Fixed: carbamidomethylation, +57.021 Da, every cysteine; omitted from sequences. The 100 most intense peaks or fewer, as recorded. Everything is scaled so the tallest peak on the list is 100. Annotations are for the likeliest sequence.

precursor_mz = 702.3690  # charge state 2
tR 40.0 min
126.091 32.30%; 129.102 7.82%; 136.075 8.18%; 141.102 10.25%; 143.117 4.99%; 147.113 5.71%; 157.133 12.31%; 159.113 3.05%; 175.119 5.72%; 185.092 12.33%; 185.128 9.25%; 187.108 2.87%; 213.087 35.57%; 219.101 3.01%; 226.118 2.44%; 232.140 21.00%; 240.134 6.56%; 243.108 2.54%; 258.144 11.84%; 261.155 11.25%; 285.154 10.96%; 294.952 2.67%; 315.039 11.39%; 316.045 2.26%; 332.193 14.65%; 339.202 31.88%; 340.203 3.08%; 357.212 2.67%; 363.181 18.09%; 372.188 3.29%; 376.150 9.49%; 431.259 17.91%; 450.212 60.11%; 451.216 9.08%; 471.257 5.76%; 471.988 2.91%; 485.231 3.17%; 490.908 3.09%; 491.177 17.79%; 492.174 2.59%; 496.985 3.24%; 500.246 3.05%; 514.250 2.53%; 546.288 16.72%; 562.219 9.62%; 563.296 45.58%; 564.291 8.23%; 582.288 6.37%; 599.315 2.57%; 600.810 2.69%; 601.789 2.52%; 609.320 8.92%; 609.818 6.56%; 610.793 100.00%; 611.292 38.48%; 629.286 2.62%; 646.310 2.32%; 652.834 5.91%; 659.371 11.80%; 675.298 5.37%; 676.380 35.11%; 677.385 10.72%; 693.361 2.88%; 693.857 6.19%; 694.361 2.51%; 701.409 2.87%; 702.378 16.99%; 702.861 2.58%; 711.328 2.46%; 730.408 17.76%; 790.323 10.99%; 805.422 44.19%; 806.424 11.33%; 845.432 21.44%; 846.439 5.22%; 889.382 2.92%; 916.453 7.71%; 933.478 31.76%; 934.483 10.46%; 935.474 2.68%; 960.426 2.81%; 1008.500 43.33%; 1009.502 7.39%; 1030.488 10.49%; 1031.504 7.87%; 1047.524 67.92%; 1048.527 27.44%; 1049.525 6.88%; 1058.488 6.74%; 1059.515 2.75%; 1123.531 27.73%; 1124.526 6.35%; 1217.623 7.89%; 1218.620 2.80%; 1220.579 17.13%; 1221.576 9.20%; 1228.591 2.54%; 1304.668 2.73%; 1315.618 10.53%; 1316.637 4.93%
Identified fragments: y1 (175.119) | y2 (232.140) | y3 (363.181) | y4 (450.212) | y5 (563.296) | y6 (676.380) | y7 (805.422) | y8 (933.478) | y9 (1047.524) | y10 (1217.623) | y10(2+) (609.320) | y11 (1304.668) | y11(2+) (652.834) | b2 (187.108) | b3 (357.212) | b4 (471.257) | b5 (599.315) | y8-17 (916.453) | y10-17(2+) (600.810) | b3-18 (339.202) | b5-17 (582.288) | b6-17 (711.328) | a2 (159.113) | prec-18(2+) (693.361) | prec-17(2+) (693.857) | SK(ac)-18 internal (240.134) | NQ internal (243.108) | SK(ac) internal (258.144) | K(ac)N internal (285.154) | SK(ac)N internal (372.188) | NQEL internal (485.231) | SK(ac)NQ internal (500.246) | K(ac)-17 immonium (126.091) | K(ac) immonium (143.117) | b3-18+i (340.203) | y4+i (451.216) | y10(2+)+i (609.818) | y6+i (677.385) | prec-17(2+)+i (694.361) | y7+i (806.424) | y8+i (934.483) | y9+i (1048.527) | y9+2i (1049.525) | y10+i (1218.620)
Suggested sequence: VSK(ac)NQELLSMGR (0.99)
PTMs: acetylation on K3
Chemical formula: C58H102N18O20S
Calculated monoisotopic mass: 1402.7238 Da
Mass error: -0.3 ppm
Cleavages seen: 11 of 11

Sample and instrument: Biological source: Homo sapiens. Proteolytic enzyme: trypsin. Fragmentation was done with HCD.